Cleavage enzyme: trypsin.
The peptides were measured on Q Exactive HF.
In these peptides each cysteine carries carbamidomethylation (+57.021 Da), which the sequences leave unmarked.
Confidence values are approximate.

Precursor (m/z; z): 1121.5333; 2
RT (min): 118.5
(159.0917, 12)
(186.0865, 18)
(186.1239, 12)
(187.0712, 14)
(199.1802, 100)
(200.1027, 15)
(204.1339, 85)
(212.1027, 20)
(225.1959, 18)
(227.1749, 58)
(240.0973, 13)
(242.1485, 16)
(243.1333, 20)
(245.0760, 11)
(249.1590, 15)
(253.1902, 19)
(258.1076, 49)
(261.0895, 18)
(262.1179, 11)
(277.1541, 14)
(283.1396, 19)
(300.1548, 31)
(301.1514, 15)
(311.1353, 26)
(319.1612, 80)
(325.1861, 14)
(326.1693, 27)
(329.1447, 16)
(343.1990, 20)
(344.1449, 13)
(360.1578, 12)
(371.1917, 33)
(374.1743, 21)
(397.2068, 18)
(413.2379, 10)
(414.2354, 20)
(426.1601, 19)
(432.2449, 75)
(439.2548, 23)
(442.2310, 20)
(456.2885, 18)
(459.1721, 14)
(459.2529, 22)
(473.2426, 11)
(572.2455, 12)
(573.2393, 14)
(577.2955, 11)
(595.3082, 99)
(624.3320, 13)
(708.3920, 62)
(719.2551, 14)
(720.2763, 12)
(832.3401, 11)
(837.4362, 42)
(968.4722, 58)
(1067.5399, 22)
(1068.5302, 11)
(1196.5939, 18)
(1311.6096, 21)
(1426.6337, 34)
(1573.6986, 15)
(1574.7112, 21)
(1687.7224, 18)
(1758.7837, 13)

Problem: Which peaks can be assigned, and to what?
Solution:
204.1339  y(2)+ +GK
319.1612  y(3)+ +D
432.2449  y(4)+ +L
595.3082  y(5)+ +Y
708.3920  y(6)+ +L
837.4362  y(7)+ +E
968.4722  y(8)+ +M
1067.5399  y(9)+ +V
1196.5939  y(10)+ +E
1311.6096  y(11)+ +D
1426.6337  y(12)+ +D
1573.6986  y(13)+ +F
1758.7837  y(15)+ +AN
227.1749  b(2)+ +LL
413.2379  b(4)+ +EG
186.1239  y(2)-H2O+
301.1514  y(3)-H2O+
414.2354  y(4)-H2O+
577.2955  y(5)-H2O+
199.1802  a(2)+
186.0865  AN internal
187.0712  EG internal
200.1027  GAA internal
240.0973  EGA-H2O internal
243.1333  LE internal
245.0760  DE internal
249.1590  LY-CO internal
258.1076  EGA internal
261.0895  ME internal
262.1179  NF internal
277.1541  LY internal
300.1548  LEG internal
329.1447  EGAA internal
344.1449  DEV internal
360.1578  EVM internal
371.1917  LEGA internal
374.1743  MEL internal
459.1721  DDEV internal
473.2426  VMEL internal
1574.7112  y(13)+ 13C

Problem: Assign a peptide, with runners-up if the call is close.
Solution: LLEGAANFDDEVMELYLDGK (near certain)

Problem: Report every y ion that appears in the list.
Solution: y2, y3, y4, y5, y6, y7, y8, y9, y10, y11, y12, y13 and y15.

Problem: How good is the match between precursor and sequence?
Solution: The calculated m/z equals 1121.5328; accordingly, the error equals +0.4 ppm.

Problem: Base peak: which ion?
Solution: That peak, m/z 199.1802, is a(2)+: the first 2 residues (LL), charge 1+, minus CO.

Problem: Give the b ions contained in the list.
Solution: b2 and b4.